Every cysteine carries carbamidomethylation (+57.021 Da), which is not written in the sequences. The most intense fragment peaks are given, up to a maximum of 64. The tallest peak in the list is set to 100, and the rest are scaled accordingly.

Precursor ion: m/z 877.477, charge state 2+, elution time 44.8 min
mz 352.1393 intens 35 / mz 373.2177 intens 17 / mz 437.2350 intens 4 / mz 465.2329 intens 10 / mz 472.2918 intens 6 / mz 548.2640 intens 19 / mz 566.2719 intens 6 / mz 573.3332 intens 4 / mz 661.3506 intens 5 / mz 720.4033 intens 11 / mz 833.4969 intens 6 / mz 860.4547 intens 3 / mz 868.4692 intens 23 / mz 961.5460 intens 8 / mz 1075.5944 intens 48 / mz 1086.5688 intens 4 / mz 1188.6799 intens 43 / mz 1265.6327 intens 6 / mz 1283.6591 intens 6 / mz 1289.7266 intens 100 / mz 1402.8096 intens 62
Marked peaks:
y3 373.2177
y4 472.2918
y5 573.3332
y6 720.4033
y7 833.4969
y8 961.5460
y9 1075.5944
y10 1188.6799
y11 1289.7266
y12 1402.8096
b2 352.1393
b3 465.2329
b4 566.2719
b4-H2O 548.2640
b5-H2O 661.3506
b10-NH3 1265.6327
a3 437.2350
precursor-H2O 2+ 868.4692
Potential peptides:
1. (fo)-HWITINQLFTVPTR | 0.85
Modifications: formylation on the N-terminus; Elemental formula: C82H124N22O21; Bonds covered: 10 of 13; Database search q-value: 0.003; Observed mass: 1752.939 Da

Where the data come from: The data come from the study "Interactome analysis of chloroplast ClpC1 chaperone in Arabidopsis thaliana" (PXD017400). Sample organism: Arabidopsis thaliana. The sample: material: rosette leaf, StrepTactin affinity eluate. Protein digestion was performed with trypsin. MS/MS acquired on Q Exactive.